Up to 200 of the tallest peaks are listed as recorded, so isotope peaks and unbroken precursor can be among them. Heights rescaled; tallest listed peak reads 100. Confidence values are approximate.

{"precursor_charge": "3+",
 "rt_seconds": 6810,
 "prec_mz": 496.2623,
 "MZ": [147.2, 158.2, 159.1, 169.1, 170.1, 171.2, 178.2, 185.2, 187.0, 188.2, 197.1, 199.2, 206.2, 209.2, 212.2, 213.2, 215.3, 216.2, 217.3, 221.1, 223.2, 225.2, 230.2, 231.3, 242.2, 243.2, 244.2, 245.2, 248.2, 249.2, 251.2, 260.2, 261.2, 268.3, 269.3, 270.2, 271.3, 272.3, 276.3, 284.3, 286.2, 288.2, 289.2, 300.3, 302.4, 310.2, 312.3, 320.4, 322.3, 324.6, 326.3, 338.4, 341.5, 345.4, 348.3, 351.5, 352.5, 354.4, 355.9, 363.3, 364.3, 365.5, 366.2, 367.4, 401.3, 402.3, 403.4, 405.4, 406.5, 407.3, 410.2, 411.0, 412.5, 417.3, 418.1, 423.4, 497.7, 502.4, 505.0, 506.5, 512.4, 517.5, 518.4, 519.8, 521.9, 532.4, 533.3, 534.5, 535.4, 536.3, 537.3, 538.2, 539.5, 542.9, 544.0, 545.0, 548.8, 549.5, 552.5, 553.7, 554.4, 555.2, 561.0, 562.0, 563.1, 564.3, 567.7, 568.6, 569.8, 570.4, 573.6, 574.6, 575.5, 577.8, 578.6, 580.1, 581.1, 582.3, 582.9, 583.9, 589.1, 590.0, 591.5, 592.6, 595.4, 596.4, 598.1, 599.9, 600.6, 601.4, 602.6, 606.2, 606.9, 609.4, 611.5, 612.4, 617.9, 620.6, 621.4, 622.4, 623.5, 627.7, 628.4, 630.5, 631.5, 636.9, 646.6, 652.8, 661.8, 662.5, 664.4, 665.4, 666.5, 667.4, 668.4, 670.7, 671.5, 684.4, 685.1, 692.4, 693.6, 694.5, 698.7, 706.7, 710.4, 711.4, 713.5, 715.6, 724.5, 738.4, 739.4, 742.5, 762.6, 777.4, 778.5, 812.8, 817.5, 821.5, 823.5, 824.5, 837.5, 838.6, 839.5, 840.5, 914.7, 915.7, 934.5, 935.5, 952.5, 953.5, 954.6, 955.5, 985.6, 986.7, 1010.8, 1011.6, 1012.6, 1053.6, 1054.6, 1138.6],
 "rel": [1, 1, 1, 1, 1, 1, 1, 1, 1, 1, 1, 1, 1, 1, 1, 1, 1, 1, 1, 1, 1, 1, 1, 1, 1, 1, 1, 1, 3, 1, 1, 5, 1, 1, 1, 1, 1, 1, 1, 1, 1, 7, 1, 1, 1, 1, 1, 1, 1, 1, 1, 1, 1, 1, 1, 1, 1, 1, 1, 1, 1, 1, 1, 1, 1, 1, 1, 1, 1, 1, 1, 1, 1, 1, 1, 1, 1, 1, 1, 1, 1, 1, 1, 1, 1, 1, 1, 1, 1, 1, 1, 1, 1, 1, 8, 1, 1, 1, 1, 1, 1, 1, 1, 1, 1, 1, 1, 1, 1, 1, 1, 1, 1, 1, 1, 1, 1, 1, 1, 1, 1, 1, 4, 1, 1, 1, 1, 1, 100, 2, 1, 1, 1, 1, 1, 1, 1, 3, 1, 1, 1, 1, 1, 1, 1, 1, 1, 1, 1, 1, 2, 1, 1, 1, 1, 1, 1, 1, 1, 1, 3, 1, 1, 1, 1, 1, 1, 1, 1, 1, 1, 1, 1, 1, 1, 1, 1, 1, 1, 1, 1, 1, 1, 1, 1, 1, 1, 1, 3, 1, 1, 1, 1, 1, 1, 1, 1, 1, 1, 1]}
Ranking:
1. TWLTAHIMGIDTK, very high, 99%
Modified residues: none; Chemical formula: C67H107N17O19S; Calculated monoisotopic mass: 1485.7650 Da; Precursor mass error: +0.1 ppm; Intensity explained: 76%; Bonds covered: 4 of 12; Protein match: Hemerythrin-like domain-containing protein (B9G79_01835, A0A1Z3N4Q9); Order not fixed by the main ion series: T4-D11, T12-K13
Annotated peaks: 248.2 (y2) | 260.2 (a2) | 288.2 (b2) | 544.0 (y10^2+) | 591.5 (y11-H2O^2+) | 600.6 (y11^2+) | 620.6 (b11^2+) | 693.6 (y12^2+)

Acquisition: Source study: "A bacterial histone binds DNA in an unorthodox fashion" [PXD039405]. Recorded for this sample: organism: Bdellovibrio bacteriovorus; material: cells; extract: sucrose gradient top fraction (soluble cytosolic proteins); method: LTQ Orbitrap Velos, CID, 120 min stepped gradient. Peptides were generated by digestion with trypsin. Fragment ions were generated by CID. Fragments were measured at unit resolution, so match them within 0.5 m/z.